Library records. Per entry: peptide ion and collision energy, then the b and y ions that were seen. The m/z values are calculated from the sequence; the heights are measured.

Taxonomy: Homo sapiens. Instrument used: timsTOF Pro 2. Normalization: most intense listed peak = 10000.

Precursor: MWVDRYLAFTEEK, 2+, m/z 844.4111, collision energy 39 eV
276.16 [9800] <y2>, 405.20 [10000] <y3>
506.25 [9800] <y4>, 653.31 [9800] <y5>
688.32 [4355] <b5>, 724.35 [3862] <y6>
851.39 [6636] <b6>, 964.47 [8418] <b7>
1000.50 [9604] <y8>, 1035.51 [6831] <b8>
1156.60 [5249] <y9>, 1283.62 [7129] <b10>
1370.70 [5444] <y11>, 1412.67 [3960] <b11>
1541.71 [6040] <b12>

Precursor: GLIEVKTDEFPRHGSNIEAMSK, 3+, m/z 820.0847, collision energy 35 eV
436.22 [4683] <y4>, 512.31 [4365] <b5>
565.27 [5952] <y5>, 640.40 [793] <b6>
737.37 [7065] <y13++>, 761.90 [10000] <b13++>
909.93 [5635] <y16++>, 985.52 [5713] <b9>
1012.02 [5396] <b18++>, 1088.03 [7065] <y19++>
1326.66 [3730] <y12>

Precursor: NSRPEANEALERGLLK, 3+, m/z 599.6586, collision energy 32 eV
260.20 [1727] <y2>, 293.71 [1982] <y5++>
328.16 [1898] <b6++>, 358.18 [2878] <b3>
385.18 [3306] <b7++>, 414.77 [3901] <y7++>
430.30 [1450] <y4>, 449.70 [5137] <b8++>
450.29 [2729] <y8++>, 485.22 [2729] <b9++>
514.81 [4797] <y9++>, 541.76 [1536] <b10++>
571.83 [2964] <y10++>, 584.28 [2837] <b5>
586.40 [1770] <y5>, 606.29 [618] <b11++>
607.35 [2090] <y11++>, 655.32 [3411] <b6>
684.34 [1791] <b12++>, 712.85 [2666] <b13++>
715.45 [6011] <y6>, 720.40 [2856] <y13++>
769.36 [2920] <b7>, 769.39 [10000] <b14++>
798.45 [1919] <y14++>, 825.93 [9639] <b15++>
828.53 [5566] <y7>, 841.96 [2281] <y15++>
898.40 [1194] <b8>, 899.57 [2686] <y8>
969.44 [4180] <b9>, 1028.61 [2111] <y9>
1082.52 [1471] <b10>, 1142.65 [853] <y10>
1211.57 [1428] <b11>

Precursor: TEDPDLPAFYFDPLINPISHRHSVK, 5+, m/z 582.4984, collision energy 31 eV
346.12 [402] <b3>, 443.18 [1920] <b4>
470.27 [2188] <y4>, 482.28 [7319] <y8++>
530.80 [9062] <y9++>, 558.20 [8081] <b5>
587.83 [10000] <y10++>, 626.37 [4197] <y5>
644.37 [5044] <y11++>, 671.29 [3706] <b6>
700.91 [6743] <y12++>, 749.44 [9243] <y13++>
763.43 [2142] <y6>, 768.34 [3481] <b7>
806.95 [3884] <y14++>, 839.38 [2366] <b8>
850.46 [5088] <y7>, 880.48 [4285] <y15++>
962.02 [3572] <y16++>, 986.45 [2678] <b9>
1060.60 [5581] <y9>, 1149.51 [1205] <b10>
1174.64 [1027] <y10>

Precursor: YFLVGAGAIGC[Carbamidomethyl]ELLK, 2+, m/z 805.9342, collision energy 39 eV
260.20 [843] <y2>, 311.14 [8091] <b2>
373.28 [705] <y3>, 424.22 [10000] <b3>
502.32 [529] <y4>, 523.29 [2360] <b4>
580.31 [605] <b5>, 651.35 [1058] <b6>
662.35 [797] <y5>, 708.37 [1931] <b7>
719.38 [3296] <y6>, 779.41 [513] <b8>
832.46 [3242] <y7>, 892.49 [820] <b9>
903.50 [774] <y8>, 949.51 [153] <b10>
960.52 [4167] <y9>, 1031.56 [2306] <y10>
1088.58 [2437] <y11>, 1187.65 [2974] <y12>
1238.59 [299] <b12>, 1300.73 [751] <y13>
1351.67 [414] <b13>, 1447.80 [268] <y14>
1464.76 [506] <b14>

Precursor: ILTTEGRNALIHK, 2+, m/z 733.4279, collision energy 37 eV
227.18 [4941] <b2>, 284.17 [10000] <y2>
328.22 [3970] <b3>, 397.26 [3113] <y3>
510.34 [3152] <y4>, 695.42 [4280] <y6>
908.54 [3230] <y8>, 956.52 [2451] <b9>
1037.59 [2179] <y9>, 1069.60 [2686] <b10>
1138.63 [2764] <y10>, 1182.68 [5952] <b11>
1239.68 [1245] <y11>

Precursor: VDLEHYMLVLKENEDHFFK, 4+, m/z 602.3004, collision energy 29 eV
294.18 [9097] <y2>, 441.25 [3958] <y3>
468.71 [6250] <y7++>, 578.31 [5415] <y4>
594.29 [10000] <b5>, 597.28 [5835] <y9++>
653.82 [2291] <y10++>, 693.34 [6182] <y5>
703.36 [1597] <y11++>, 757.35 [5278] <b6>
759.90 [7085] <y12++>, 822.38 [5972] <y6>
888.39 [2084] <b7>, 906.95 [6040] <y14++>
936.42 [1805] <y7>, 975.48 [6250] <y15++>
1001.48 [5278] <b8>, 1040.00 [6318] <y16++>
1065.46 [2778] <y8>, 1100.54 [6665] <b9>
1193.56 [1459] <y9>

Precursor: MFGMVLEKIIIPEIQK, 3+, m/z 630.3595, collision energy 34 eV
275.17 [2059] <y2>, 279.12 [1658] <b2>
307.68 [4250] <y5++>, 336.14 [2139] <b3>
388.26 [2219] <y3>, 467.18 [1471] <b4>
517.30 [2139] <y4>, 525.28 [2406] <b9++>
541.35 [2539] <y9++>, 566.25 [2273] <b5>
581.82 [3181] <b10++>, 605.87 [2085] <y10++>
614.35 [10000] <y5>, 662.42 [4250] <y11++>
679.33 [3369] <b6>, 711.95 [241] <y12++>
727.43 [2754] <y6>, 777.47 [4224] <y13++>
805.98 [3796] <y14++>, 807.95 [241] <b14++>
808.37 [3611] <b7>, 840.52 [3074] <y7>
879.52 [5991] <y15++>, 936.47 [2139] <b8>
953.60 [2166] <y8>, 1049.55 [1952] <b9>
1081.70 [1685] <y9>, 1162.64 [2085] <b10>
1210.74 [241] <y10>, 1323.82 [481] <y11>
1372.77 [1604] <b12>

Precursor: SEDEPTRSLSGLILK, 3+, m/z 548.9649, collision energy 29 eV
217.08 [3223] <b2>, 260.20 [3748] <y2>
332.11 [1736] <b3>, 408.18 [2590] <b7++>
461.15 [4050] <b4>, 493.82 [4270] <y9++>
543.39 [2590] <y5>, 592.87 [8789] <y11++>
630.42 [2286] <y6>, 657.39 [3333] <y12++>
714.91 [10000] <y13++>, 749.89 [2122] <b14++>
779.43 [3279] <y14++>, 830.53 [937] <y8>
1159.52 [1460] <b11>, 1272.61 [909] <b12>

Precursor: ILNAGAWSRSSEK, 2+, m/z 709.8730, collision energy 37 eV
227.18 [6538] <b2>, 341.22 [9155] <b3>
412.26 [7539] <b4>, 469.28 [10000] <b5>
879.43 [6079] <y7>, 950.47 [2847] <y8>
1007.49 [4153] <y9>, 1078.53 [4692] <y10>
1143.59 [4922] <b11>, 1192.57 [4077] <y11>